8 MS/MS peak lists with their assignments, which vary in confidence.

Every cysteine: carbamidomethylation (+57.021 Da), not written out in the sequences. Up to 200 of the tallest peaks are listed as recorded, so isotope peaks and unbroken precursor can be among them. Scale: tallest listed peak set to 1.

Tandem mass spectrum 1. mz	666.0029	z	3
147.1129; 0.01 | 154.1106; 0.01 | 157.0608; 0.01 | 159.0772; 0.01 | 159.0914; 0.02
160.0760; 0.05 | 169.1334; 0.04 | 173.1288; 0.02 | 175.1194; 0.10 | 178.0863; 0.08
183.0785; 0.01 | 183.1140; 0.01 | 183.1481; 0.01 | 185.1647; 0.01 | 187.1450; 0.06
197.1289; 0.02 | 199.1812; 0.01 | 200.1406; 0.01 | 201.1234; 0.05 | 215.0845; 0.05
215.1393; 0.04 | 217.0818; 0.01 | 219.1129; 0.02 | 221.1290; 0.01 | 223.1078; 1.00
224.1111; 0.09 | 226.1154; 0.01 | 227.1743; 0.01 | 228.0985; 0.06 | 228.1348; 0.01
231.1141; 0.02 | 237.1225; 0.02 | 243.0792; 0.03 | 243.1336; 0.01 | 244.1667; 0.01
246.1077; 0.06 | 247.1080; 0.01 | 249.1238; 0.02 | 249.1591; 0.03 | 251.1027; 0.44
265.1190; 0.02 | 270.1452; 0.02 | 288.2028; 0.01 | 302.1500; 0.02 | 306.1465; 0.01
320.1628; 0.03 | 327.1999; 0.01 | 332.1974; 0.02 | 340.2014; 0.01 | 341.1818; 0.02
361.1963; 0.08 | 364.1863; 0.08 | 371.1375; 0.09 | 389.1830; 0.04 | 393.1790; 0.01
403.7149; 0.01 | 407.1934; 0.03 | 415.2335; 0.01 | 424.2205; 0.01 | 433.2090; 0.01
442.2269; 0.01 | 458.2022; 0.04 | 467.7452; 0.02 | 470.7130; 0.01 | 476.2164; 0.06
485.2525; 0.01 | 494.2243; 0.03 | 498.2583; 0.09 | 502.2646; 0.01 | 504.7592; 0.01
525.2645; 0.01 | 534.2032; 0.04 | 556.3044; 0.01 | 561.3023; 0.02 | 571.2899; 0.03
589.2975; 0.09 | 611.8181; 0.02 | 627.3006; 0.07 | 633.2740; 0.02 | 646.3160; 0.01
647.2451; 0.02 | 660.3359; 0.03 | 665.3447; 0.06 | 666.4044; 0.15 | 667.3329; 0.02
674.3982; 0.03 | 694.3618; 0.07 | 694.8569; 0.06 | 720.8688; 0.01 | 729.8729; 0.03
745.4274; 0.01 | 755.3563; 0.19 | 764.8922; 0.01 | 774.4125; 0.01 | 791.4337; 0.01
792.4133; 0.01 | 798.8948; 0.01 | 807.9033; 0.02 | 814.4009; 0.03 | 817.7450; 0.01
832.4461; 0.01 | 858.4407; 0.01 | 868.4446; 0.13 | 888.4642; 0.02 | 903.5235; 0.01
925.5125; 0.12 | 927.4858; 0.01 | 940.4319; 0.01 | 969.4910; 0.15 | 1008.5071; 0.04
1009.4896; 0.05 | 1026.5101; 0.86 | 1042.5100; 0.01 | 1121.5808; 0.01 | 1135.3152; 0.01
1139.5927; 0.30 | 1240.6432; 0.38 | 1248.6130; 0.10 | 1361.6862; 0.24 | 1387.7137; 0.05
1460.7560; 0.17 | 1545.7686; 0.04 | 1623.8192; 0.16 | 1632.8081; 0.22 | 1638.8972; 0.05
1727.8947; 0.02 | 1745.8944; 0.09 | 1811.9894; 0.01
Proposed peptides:
* SYLSSAFTIGTIQEHWR	near certain
Modifications: none
Theoretical neutral mass: 1994.9850 Da
Precursor error: +0.9 ppm
Order taken from the database: S1-Y2
Peak annotations: 159.08 int SA; 159.09 immonium W; 173.13 int LS-CO; 175.12 y1; 183.11 int LS-H2O; 187.15 int TI-CO; 197.13 int TI-H2O; 201.12 int LS; 215.14 int TI; 219.11 int AF; 221.13 int FT-CO; 223.11 a2; 224.11 a2 M+1; 228.10 int SSA-H2O; 231.11 int FT-H2O; 246.11 int SSA; 249.12 int FT; 251.10 b2; 302.15 int AFT-H2O; 306.15 int SAF; 320.16 int AFT; 361.20 y2; 364.19 b3; 393.18 int SSAF; 407.19 int SAFT; 433.21 b4-H2O; 485.25 y7^2+; 498.26 y3; 504.76 y8-H2O^2+; 561.30 y9-H2O^2+; 611.82 y10-H2O^2+; 627.30 y4; 660.34 prec-NH3^3+; 694.36 y11^2+; 720.87 y12-H2O^2+; 729.87 y12^2+; 755.36 y5; 764.89 y13-NH3^2+; 807.90 y14-H2O^2+; 868.44 y6; 969.49 y7; 1008.51 y8-H2O; 1009.49 b10-H2O; 1026.51 y8; 1121.58 y9-H2O; 1139.59 y9; 1240.64 y10; 1387.71 y11; 1545.77 y13; 1632.81 y14; 1727.89 y15-H2O; 1745.89 y15

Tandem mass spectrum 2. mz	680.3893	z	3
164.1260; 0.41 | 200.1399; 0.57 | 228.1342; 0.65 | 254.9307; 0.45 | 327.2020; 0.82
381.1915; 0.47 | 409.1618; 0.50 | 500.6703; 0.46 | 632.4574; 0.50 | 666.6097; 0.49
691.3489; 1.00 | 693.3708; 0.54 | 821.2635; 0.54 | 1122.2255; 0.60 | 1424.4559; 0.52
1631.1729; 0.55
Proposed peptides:
* NLVLIGAGVIGVELGSVWSR	toss-up
Peak annotations: 200.14 a2; 228.13 b2; 327.20 b3; 691.35 y6

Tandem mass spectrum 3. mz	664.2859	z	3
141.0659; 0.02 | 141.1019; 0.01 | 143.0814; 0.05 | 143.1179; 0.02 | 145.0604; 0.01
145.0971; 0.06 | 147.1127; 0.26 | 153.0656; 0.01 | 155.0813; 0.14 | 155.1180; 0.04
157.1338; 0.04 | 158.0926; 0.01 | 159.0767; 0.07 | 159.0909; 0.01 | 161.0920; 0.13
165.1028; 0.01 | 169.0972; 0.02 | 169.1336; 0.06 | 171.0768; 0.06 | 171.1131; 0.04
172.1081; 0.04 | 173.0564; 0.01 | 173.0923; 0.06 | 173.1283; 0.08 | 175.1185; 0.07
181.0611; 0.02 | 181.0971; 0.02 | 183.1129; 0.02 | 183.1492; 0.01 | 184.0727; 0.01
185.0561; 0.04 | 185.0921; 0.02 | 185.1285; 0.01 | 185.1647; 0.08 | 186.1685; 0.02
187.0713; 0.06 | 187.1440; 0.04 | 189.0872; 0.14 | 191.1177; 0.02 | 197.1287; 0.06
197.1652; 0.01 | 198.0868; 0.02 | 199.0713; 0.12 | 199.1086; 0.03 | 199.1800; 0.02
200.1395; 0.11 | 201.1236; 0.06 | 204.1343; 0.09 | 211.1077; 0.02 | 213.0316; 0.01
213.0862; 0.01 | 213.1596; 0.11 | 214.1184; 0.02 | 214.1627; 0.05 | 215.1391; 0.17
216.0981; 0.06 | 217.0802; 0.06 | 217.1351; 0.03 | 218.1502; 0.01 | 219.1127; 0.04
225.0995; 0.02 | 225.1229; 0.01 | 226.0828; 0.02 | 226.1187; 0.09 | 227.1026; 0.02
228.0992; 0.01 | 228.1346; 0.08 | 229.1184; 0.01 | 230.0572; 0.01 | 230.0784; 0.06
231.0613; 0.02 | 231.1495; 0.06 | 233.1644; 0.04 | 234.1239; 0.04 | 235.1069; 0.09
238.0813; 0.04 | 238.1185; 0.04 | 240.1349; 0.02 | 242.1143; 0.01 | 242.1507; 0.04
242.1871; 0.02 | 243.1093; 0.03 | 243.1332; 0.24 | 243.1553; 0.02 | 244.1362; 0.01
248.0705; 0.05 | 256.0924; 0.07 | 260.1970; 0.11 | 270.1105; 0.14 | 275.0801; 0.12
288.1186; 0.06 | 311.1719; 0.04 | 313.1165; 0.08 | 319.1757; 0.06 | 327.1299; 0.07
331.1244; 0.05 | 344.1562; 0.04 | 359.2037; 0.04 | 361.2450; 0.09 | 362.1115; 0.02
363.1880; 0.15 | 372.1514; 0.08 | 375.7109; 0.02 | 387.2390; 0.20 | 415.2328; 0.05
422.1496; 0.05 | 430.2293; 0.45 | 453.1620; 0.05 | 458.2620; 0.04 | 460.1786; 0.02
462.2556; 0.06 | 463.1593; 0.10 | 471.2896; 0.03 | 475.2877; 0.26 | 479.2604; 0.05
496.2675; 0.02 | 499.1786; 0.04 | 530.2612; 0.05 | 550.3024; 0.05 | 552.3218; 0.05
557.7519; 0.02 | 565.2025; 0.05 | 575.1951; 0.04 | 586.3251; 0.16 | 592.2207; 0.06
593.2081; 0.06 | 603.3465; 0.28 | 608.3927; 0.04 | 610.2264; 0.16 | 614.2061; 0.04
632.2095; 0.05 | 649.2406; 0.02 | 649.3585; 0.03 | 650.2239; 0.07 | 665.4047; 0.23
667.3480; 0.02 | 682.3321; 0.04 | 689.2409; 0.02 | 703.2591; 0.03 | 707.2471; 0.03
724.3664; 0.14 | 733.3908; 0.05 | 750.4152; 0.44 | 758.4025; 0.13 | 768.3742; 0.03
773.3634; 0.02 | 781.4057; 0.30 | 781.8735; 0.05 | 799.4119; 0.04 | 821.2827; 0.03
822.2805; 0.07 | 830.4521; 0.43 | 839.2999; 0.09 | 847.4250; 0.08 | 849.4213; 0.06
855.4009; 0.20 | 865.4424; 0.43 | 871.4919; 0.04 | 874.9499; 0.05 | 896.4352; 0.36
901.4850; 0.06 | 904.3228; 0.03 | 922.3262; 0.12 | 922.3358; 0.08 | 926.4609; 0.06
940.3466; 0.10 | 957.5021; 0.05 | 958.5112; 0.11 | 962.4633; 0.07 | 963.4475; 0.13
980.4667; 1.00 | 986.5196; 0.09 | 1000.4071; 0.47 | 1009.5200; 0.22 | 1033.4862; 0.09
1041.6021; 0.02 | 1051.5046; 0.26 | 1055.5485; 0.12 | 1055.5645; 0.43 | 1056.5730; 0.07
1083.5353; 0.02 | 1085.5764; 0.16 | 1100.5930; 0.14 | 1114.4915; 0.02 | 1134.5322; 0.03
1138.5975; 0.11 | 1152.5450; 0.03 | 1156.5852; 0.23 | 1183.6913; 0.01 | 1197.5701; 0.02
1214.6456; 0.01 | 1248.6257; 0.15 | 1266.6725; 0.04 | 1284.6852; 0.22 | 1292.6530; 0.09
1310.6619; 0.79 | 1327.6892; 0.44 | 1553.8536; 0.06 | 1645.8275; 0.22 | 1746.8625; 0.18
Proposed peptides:
* TSCNFGGDTADDFQNTLK	near certain
Modifications: only the fixed ones
Theoretical neutral mass: 1989.8374 Da
Precursor error: -0.8 ppm
Order taken from the database: T1-S2, C3-N4, G6-D8
Peak annotations: 147.11 y1; 161.09 a2; 171.08 b2-H2O; 189.09 b2; 230.08 int GGD; 242.19 y2-H2O; 260.20 y2; 270.11 int DTA-H2O; 288.12 int DTA; 331.12 int GGDT; 344.16 int QNT; 361.25 y3; 362.11 int SCN; 375.71 y6^2+; 422.15 int CNF; 458.26 y4-NH3; 463.16 b4; 475.29 y4; 586.33 y5-NH3; 592.22 b5-H2O; 593.21 b5-NH3; 603.35 y5; 610.23 b5; 649.24 b6-H2O; 650.22 b6-NH3; 707.25 b7-NH3; 733.39 y6-NH3; 750.42 y6; 821.28 b8-H2O; 822.28 b8-NH3; 839.30 b8; 847.43 y7-H2O; 865.44 y7; 922.34 b9-H2O; 940.35 b9; 962.46 y8-H2O; 963.45 y8-NH3; 980.47 y8; 1033.49 y9-H2O; 1051.50 y9; 1152.55 y10

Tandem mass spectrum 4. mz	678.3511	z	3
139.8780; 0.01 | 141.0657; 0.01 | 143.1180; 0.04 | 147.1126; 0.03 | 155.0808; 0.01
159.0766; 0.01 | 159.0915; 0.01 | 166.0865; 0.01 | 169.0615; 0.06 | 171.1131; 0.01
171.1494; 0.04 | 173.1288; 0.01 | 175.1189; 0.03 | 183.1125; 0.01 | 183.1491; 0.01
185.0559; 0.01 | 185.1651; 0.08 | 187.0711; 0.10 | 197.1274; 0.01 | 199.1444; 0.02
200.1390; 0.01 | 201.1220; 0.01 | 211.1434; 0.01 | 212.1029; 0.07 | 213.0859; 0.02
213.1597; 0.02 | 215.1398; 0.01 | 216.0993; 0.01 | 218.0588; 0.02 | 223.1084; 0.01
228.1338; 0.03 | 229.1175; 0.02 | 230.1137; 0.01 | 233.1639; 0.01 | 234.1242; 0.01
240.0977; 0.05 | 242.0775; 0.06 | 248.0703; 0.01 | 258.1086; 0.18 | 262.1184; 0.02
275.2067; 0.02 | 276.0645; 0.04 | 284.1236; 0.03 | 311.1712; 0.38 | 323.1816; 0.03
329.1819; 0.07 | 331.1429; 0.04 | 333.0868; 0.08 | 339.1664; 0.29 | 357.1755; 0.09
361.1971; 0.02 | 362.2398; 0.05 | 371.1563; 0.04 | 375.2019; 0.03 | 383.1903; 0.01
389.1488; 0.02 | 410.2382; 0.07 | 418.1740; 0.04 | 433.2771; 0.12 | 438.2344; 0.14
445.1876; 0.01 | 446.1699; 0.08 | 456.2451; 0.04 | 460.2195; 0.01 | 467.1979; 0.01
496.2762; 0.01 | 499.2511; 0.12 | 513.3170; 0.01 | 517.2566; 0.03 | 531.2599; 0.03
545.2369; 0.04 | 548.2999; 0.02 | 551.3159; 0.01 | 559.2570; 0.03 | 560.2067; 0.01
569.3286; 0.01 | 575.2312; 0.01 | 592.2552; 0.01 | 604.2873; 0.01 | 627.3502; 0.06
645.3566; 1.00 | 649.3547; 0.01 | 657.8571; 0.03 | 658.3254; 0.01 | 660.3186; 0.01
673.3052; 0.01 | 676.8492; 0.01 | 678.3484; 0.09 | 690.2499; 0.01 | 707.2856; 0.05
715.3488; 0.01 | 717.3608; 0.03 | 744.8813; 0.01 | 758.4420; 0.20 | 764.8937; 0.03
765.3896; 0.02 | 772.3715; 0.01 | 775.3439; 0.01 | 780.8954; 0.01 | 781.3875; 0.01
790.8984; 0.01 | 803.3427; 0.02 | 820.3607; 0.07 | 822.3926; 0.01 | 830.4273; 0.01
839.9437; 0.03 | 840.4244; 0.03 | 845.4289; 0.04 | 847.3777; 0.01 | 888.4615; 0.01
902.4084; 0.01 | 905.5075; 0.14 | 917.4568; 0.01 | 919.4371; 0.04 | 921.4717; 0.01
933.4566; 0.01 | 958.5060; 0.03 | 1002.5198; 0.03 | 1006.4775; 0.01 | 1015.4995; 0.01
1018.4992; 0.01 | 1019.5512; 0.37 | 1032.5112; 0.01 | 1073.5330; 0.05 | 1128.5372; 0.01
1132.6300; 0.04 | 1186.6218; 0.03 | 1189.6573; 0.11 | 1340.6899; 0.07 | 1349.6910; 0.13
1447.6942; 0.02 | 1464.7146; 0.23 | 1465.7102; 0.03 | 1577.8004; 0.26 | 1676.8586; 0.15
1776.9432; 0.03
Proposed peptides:
* EGAVVIDCGINFIPDASKK	near certain
Modifications: only the fixed ones
Theoretical neutral mass: 2032.0299 Da
Precursor error: +0.8 ppm
Order taken from the database: E1-G2
Peak annotations: 143.12 int AV-CO; 147.11 y1; 159.08 a2; 169.06 b2-H2O; 171.11 int AV; 171.15 int VV-CO; 183.15 int IP-CO; 185.17 int VI-CO; 187.07 b2; 199.14 int VV; 200.14 int IN-CO; 201.12 int ID-CO; 211.14 int IP; 213.09 int PD; 213.16 int VI; 218.06 int CG; 228.13 int IN; 229.12 int ID; 230.11 a3; 234.12 int NF-CO; 240.10 b3-H2O; 248.07 int DC-CO; 258.11 b3; 262.12 int NF; 275.21 y2; 276.06 int DC; 284.12 int PDA; 323.18 y6^2+; 329.18 a4; 331.14 int CGI; 333.09 int DCG; 339.17 b4-H2O; 357.18 b4; 362.24 y3; 371.16 int PDAS; 375.20 int INF; 389.15 int IDC; 433.28 y4; 438.23 b5-H2O; 445.19 int CGIN; 446.17 int IDCG; 456.25 b5; 499.25 int PDASK; 548.30 y5; 551.32 b6-H2O; 569.33 b6; 627.35 y6-H2O; 645.36 y6; 678.35 prec^3+; 758.44 y7; 780.90 y14-NH3^2+; 830.43 y15-NH3^2+; 905.51 y8; 1002.52 y9-NH3; 1019.55 y9; 1128.54 b11; 1132.63 y10; 1189.66 y11; 1349.69 y12; 1447.69 y13-NH3; 1464.71 y13; 1465.71 y13 M+1; 1577.80 y14; 1676.86 y15

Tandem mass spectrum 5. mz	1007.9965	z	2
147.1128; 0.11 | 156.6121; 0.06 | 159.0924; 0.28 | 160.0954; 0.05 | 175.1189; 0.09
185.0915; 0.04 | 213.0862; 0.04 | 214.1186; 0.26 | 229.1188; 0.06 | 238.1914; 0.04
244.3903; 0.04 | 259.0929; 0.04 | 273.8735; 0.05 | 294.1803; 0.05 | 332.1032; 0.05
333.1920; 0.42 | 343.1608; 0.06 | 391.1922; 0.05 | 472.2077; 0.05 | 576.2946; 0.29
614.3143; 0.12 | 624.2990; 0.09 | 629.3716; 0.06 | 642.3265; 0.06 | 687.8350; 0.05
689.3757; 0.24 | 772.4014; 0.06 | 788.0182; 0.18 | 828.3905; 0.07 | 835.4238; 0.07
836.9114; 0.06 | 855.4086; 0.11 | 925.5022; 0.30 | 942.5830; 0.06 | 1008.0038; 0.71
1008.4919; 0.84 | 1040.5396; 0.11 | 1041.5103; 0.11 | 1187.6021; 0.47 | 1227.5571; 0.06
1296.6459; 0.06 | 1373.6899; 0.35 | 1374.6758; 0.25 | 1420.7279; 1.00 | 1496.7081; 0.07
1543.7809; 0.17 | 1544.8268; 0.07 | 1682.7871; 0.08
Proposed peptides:
* GGVEEGLWFDHVLGWWK	near certain
Modifications: none
Theoretical neutral mass: 2013.9737 Da
Precursor error: +2.3 ppm
Order taken from the database: G1-V3, G6-L7
Peak annotations: 147.11 y1; 159.09 immonium W; 160.10 immonium W M+1; 214.12 b3; 229.12 int VE; 259.09 int EE; 333.19 y2; 343.16 b4; 472.21 b5; 576.29 y4; 624.30 b7-H2O; 689.38 y5; 772.40 y12^2+; 828.39 b8; 836.91 y13^2+; 925.50 y7; 1040.54 y8; 1187.60 y9; 1227.56 b11; 1373.69 y10; 1496.71 b14; 1543.78 y12; 1682.79 b15

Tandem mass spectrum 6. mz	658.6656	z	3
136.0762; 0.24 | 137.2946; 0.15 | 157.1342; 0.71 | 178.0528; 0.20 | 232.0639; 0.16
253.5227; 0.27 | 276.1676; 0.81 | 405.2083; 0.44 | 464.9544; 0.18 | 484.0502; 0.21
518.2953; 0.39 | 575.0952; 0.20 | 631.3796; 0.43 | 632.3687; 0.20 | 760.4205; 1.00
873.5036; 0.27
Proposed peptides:
* DGINESWADLLELIETR	very likely
Modifications: none
Theoretical neutral mass: 1972.9742 Da
Precursor error: +0.4 ppm
Order taken from the database: D1-L10, T16-R17
Peak annotations: 276.17 y2; 405.21 y3; 518.30 y4; 631.38 y5; 760.42 y6; 873.50 y7

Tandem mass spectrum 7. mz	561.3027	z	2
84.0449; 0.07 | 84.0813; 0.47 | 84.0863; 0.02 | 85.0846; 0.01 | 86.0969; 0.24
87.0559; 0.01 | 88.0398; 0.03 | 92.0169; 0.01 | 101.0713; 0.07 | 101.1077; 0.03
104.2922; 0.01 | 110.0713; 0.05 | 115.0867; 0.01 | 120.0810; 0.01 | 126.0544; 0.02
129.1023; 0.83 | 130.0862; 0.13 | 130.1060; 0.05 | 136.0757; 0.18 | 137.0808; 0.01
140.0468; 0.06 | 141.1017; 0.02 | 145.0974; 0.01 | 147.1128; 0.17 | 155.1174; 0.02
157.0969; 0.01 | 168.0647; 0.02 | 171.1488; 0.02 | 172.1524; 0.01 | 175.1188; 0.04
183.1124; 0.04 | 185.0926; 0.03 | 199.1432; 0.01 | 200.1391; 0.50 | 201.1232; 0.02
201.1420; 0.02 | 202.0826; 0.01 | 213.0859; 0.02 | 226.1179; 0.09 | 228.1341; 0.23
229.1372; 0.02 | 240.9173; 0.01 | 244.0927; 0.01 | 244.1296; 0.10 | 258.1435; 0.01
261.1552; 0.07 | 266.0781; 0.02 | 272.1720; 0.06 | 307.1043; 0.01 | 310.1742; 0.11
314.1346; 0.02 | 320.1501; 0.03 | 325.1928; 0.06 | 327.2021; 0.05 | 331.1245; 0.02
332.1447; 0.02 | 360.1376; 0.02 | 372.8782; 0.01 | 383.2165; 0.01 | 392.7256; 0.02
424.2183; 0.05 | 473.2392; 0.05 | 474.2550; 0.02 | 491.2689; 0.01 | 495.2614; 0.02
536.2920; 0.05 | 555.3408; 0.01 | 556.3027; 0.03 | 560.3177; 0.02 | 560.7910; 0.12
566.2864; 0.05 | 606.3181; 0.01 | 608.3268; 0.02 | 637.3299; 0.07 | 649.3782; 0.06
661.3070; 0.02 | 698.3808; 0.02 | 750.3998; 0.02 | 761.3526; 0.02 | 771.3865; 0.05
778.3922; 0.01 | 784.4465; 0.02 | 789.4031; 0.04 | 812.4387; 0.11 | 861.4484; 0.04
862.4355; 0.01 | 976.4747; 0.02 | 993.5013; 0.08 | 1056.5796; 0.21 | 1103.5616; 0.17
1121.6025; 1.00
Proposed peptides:
* KDQLAAAYNK	near certain
Modifications: none
Theoretical neutral mass: 1120.5877 Da
Precursor error: +2.8 ppm
Order taken from the database: none
Peak annotations: 84.04 immonium Q-NH3; 84.08 immonium K-NH3; 85.08 immonium K-NH3 M+1; 86.10 immonium L/I; 87.06 immonium N; 88.04 immonium D; 101.07 immonium Q; 101.11 a1; 129.10 y1-H2O; 130.09 y1-NH3; 130.11 y1-H2O M+1; 136.08 immonium Y; 137.08 immonium Y M+1; 147.11 y1; 226.12 b2-H2O; 244.13 b2; 261.16 y2; 327.20 int LAAA; 424.22 y3; 495.26 y4; 556.30 b5; 566.29 y5; 637.33 y6; 698.38 b7; 750.40 y7; 861.45 b8; 976.47 y9-NH3; 993.50 y9

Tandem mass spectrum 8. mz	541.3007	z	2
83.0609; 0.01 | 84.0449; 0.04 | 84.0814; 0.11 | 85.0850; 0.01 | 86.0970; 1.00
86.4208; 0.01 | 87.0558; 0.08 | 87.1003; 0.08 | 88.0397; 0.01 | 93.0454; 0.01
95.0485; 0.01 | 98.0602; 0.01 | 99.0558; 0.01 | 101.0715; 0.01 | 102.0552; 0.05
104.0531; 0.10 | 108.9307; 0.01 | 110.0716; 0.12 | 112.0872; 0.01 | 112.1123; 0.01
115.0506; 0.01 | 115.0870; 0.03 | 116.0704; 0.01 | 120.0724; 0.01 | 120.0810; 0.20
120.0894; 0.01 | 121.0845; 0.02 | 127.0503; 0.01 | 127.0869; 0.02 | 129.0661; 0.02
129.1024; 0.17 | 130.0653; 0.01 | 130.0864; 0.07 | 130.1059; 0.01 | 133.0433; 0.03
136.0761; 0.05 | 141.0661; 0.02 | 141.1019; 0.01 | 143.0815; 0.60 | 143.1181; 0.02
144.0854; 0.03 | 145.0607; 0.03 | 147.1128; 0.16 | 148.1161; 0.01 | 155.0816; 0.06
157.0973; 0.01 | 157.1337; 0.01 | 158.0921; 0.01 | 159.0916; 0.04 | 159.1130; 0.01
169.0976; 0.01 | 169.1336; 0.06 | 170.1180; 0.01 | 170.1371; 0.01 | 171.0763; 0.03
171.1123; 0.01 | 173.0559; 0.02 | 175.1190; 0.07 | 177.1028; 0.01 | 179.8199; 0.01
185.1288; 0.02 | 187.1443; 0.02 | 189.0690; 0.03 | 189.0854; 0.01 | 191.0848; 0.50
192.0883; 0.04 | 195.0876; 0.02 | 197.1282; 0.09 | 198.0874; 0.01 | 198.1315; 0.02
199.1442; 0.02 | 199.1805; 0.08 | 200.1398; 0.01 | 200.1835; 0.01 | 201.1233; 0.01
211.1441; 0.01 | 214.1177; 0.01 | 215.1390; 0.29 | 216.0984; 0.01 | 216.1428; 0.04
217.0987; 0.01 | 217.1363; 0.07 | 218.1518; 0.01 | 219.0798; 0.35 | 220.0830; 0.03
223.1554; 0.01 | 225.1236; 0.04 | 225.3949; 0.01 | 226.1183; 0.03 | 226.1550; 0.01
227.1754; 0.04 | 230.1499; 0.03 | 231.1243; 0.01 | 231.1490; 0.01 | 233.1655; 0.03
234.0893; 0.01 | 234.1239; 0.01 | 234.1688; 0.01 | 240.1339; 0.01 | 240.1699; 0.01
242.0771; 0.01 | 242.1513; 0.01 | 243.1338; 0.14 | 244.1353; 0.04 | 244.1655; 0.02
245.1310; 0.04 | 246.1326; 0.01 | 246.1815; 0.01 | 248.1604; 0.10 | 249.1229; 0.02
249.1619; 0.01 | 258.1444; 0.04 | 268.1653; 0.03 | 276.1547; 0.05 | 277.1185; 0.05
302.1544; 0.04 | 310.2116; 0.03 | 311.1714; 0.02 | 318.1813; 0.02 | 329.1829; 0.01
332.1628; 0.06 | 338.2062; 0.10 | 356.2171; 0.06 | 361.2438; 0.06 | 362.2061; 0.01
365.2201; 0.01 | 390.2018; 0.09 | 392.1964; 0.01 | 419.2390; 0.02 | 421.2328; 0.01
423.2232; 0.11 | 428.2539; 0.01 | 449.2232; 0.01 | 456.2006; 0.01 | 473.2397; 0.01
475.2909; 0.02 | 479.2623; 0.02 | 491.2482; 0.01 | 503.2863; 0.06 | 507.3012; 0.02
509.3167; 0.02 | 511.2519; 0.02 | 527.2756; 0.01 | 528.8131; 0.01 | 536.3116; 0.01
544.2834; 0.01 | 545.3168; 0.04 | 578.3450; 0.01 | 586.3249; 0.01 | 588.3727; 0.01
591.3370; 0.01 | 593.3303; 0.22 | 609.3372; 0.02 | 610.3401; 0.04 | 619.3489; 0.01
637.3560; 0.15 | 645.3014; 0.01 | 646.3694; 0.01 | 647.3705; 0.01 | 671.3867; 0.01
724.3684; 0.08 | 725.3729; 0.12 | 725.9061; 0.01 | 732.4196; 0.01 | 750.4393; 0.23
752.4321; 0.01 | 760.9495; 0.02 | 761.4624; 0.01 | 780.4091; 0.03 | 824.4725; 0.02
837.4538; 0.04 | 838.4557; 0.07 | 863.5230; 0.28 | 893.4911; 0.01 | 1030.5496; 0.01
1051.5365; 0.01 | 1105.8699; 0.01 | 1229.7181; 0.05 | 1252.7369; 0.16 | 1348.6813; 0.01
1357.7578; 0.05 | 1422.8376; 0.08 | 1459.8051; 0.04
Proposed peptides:
* SMLLEFITK	near certain
Modifications: none
Theoretical neutral mass: 1080.5889 Da
Precursor error: -1.9 ppm
Order taken from the database: S1-M2, E5-F6
Peak annotations: 84.04 immonium E-H2O; 84.08 immonium K-NH3; 85.09 immonium K-NH3 M+1; 86.10 immonium L/I; 87.10 immonium L/I M+1; 102.06 immonium E; 104.05 immonium M; 120.08 immonium F; 121.08 immonium F M+1; 129.10 y1-H2O; 130.09 y1-NH3; 130.11 y1-H2O M+1; 147.11 y1; 148.12 y1 M+1; 187.14 int IT-CO; 191.08 a2; 192.09 a2 M+1; 197.13 int IT-H2O; 198.13 int IT-H2O M+1; 199.18 int LL-CO; 200.18 int LL-CO M+1; 215.14 int IT; 216.14 int IT M+1; 217.14 int ML-CO; 219.08 b2; 220.08 b2 M+1; 225.12 int LE-H2O; 227.18 int LL; 230.15 y2-H2O; 243.13 int LE; 244.14 int LE M+1; 245.13 int ML; 246.13 int ML M+1; 248.16 y2; 249.12 int EF-CO; 249.16 y2 M+1; 277.12 int EF; 332.16 b3; 338.21 int LLE-H2O; 356.22 int LLE; 361.24 y3; 362.21 int FIT; 390.20 int LEF; 491.25 int EFIT; 503.29 int LLEF; 619.35 y5-H2O; 637.36 y5; 750.44 y6; 863.52 y7

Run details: Sample origin: Nematostella vectensis. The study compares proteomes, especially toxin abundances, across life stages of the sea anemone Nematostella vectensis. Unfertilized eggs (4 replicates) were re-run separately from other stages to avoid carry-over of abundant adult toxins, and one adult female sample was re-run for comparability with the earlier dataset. Protease for the digest: trypsin. Data acquired on Q Exactive. Peaks come from MaxQuant's processed lists, in which most multiply charged fragments are given as 1+.